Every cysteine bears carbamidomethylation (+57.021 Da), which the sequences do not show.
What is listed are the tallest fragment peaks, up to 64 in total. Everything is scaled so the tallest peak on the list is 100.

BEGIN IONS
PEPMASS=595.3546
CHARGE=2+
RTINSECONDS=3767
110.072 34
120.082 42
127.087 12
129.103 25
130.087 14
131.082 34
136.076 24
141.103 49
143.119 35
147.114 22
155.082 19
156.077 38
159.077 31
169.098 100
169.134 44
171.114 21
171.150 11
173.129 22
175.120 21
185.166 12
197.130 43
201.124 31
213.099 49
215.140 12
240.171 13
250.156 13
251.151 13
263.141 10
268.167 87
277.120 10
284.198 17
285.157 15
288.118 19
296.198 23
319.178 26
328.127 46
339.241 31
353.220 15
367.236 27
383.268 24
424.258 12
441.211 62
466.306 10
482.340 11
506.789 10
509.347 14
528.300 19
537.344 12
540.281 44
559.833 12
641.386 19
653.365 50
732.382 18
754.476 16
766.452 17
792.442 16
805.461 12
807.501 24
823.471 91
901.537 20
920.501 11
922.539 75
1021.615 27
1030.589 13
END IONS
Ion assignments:
y1+ +H: 156.077
y2+ +G: 213.099
y3+ +D: 328.127
y4+ +L: 441.211
y5+ +V: 540.281
y6+ +L: 653.365
y7+ +I: 766.452
y8+ +G: 823.471
y9+ +V: 922.539
y10+ +V: 1021.615
y11++ +P: 559.833
b2+ +AP: 169.098
b3+ +V: 268.167
b4+ +V: 367.236
b5+ +G: 424.258
b6+ +I: 537.344
y8-H2O+: 805.461
b3-H2O+: 250.156
a2+: 141.103
a3+: 240.171
a4+: 339.241
a6+: 509.347
int(GI-CO): 143.119
int(PV-CO): 169.134
int(GI): 171.114
int(PV): 197.130
int(GIL): 284.198
int(PVV): 296.198
int(PVVG): 353.220
int(VGIL): 383.268
int(PVVGI): 466.306
imm H: 110.072
Plausible peptides:
1. APVVGILVLDGH - very high
Cleavages seen: 11 of 11 | Protein match: LLGL scribble cell polarity complex component 2 (LLGL2, Q6P1M3) | Position in protein: 774-785 | Taxon: Homo sapiens | Order not shown by the fragments: none

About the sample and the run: Source organism: Homo sapiens. Ion dissociation was performed by HCD.